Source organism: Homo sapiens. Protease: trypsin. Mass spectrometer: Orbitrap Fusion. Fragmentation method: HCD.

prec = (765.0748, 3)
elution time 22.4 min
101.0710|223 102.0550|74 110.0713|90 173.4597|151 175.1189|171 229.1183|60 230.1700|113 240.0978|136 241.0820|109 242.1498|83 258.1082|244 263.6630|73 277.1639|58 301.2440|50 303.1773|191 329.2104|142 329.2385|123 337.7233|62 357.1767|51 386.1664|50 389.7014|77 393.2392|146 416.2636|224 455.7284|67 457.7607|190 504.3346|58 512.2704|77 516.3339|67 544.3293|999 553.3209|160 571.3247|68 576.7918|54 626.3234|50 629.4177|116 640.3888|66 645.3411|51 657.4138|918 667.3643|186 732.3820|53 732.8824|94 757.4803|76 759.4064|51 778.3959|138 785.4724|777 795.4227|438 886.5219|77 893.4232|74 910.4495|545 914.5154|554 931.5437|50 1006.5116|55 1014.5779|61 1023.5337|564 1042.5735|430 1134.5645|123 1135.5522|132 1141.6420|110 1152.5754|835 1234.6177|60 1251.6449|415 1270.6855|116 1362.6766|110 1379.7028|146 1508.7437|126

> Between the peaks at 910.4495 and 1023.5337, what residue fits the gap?
Spacing 113.0842 -> leucine or isoleucine (L/I), residue mass 113.0841.

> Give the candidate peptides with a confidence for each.
1. (tmt)-VSQLQEQVELDQNHLQR [confident]

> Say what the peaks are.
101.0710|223[imm Q] 102.0550|74[imm E] 110.0713|90[imm H] 173.4597|151[n/a] 175.1189|171[y1] 229.1183|60[VE internal] 230.1700|113[tag ion] 240.0978|136[QE-H2O internal] 241.0820|109[n/a] 242.1498|83[QL internal] 258.1082|244[QE internal] 263.6630|73[n/a] 277.1639|58[y4 2+] 301.2440|50[a1] 303.1773|191[y2] 329.2104|142[n/a] 329.2385|123[b1] 337.7233|62[n/a] 357.1767|51[EQV internal] 386.1664|50[QEQ internal] 389.7014|77[y6-NH3 2+] 393.2392|146[n/a] 416.2636|224[n/a] 455.7284|67[y7 2+] 457.7607|190[n/a] 504.3346|58[n/a] 512.2704|77[y8 2+] 516.3339|67[a3] 544.3293|999[b3] 553.3209|160[y4] 571.3247|68[n/a] 576.7918|54[y9 2+] 626.3234|50[y10 2+] 629.4177|116[a4] 640.3888|66[b4-NH3] 645.3411|51[n/a] 657.4138|918[b4] 667.3643|186[y5] 732.3820|53[n/a] 732.8824|94[n/a] 757.4803|76[a5] 759.4064|51[p-NH3 3+] 778.3959|138[y6-NH3] 785.4724|777[b5] 795.4227|438[y6] 886.5219|77[a6] 893.4232|74[y7-NH3] 910.4495|545[y7] 914.5154|554[b6] 931.5437|50[n/a] 1006.5116|55[y8-NH3] 1014.5779|61[a7] 1023.5337|564[y8] 1042.5735|430[b7] 1134.5645|123[y9-H2O] 1135.5522|132[y9-NH3] 1141.6420|110[b8] 1152.5754|835[y9] 1234.6177|60[y10-NH3] 1251.6449|415[y10] 1270.6855|116[b9] 1362.6766|110[y11-NH3] 1379.7028|146[y11] 1508.7437|126[y12]